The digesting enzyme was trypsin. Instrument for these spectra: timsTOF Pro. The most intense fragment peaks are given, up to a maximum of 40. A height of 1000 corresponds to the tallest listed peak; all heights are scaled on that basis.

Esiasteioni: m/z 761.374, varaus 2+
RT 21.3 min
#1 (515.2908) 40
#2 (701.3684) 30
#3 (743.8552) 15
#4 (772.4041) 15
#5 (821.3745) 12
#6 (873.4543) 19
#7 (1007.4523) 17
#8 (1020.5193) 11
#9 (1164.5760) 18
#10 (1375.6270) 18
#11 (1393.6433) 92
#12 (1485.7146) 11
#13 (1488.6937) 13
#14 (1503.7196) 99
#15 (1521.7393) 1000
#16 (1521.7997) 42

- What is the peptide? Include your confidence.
  KNDGSFTAWPDRK (0.99)

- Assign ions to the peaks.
  515.2908  y4
701.3684  y5
772.4041  y6
821.3745  b8
873.4543  y7
1007.4523  b9
1020.5193  y8
1164.5760  y10
1375.6270  b12
1393.6433  y12
1521.7393  p

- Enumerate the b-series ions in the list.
  b8, b9 and b12.